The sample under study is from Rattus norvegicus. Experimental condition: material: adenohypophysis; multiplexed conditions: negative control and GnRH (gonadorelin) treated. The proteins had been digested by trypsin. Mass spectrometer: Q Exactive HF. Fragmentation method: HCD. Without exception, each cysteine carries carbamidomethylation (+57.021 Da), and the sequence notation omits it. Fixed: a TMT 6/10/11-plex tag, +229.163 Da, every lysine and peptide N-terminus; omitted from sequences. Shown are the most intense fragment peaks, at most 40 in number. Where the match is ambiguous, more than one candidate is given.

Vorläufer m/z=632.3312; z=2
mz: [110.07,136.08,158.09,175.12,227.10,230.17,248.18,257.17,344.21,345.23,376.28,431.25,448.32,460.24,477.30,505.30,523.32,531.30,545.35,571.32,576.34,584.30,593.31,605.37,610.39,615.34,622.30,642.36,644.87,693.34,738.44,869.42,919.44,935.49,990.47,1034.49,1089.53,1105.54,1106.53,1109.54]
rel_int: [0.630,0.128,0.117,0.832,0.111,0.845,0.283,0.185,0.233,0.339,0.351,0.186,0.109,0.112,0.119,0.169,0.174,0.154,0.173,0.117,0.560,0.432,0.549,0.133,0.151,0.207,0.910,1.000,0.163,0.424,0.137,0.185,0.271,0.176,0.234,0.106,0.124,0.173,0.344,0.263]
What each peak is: 175.12 [y1]; 345.23 [y3]; 571.32 [y5]; 642.36 [y6]; 344.21 [b1]; 622.30 [b3]; 693.34 [b4]; 919.44 [b6]; 990.47 [b7]; 158.09 [y1-NH3]; 136.08 [Y immonium]; 230.17 [intact tag]
Rank 1: NYDAPEAVR
How sure: 99%
Competing matches: nothing close
Mods: only the fixed ones
Elemental formula: C52[13C]4H87N14[15N]O18
Calculated mass: 1262.6458 Da
Mass error: +1.6 ppm
Share of listed intensity explained: 46%
Bond coverage: 6 of 8
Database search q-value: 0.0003
Source protein: 85/88 kDa calcium-independent phospholipase A2 (Pla2g6, P97570)
Position in protein: 602-610
Species: Rattus norvegicus
Order not fixed by the main ion series: Y2-D3, P5-E6